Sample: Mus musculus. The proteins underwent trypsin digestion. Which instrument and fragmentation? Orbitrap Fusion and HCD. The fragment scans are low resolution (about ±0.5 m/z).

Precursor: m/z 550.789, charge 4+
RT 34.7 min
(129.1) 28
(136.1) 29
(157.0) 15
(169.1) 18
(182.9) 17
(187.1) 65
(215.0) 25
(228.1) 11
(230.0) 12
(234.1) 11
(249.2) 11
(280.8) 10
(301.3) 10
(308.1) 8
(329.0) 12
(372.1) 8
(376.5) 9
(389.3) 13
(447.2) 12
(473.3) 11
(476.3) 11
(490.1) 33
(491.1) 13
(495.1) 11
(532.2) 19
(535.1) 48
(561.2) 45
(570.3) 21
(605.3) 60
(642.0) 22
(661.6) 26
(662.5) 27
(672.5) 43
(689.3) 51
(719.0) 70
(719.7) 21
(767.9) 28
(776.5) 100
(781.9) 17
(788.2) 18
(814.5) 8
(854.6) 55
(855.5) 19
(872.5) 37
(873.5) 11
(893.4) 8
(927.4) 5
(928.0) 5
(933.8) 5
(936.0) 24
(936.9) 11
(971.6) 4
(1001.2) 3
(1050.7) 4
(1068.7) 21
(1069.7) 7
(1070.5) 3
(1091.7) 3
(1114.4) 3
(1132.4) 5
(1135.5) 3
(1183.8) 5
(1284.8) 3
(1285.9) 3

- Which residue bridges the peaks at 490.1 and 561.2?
  That is a gap of 71.1, so it matches alanine (A) (residue mass 71.0).

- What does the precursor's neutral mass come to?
  The expression (m/z − 1.00728) × 4 evaluates to 2199.127 Da.

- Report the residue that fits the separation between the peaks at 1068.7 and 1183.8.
  Peak-to-peak difference 115.1; matches aspartate (D), residue mass 115.0.

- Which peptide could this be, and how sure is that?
  1. RMSDAQVQTDPVSIGPVGKSK (99%)

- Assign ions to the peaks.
  129.1 a(1) or y(1)-H2O
234.1 y(2)
308.1 y(6)²⁺
490.1 b(4)
491.1 b(4)+i
535.1 y(11)²⁺
561.2 b(5)
672.5 y(7)
689.3 b(6)
788.2 b(7)
872.5 y(9)
873.5 y(9)+i
971.6 y(10)
1068.7 y(11)
1069.7 y(11)+i
1114.4 b(10)-H2O
1132.4 b(10)
1183.8 y(12)
1284.8 y(13)
1285.9 y(13)+i

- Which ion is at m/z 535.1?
  What appears at m/z 535.1 is y(11)²⁺, namely the last 11 residues (PVSIGPVGKSK), charge 2+.

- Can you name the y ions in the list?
  y2, y6, y7, y9, y10, y11, y12 and y13.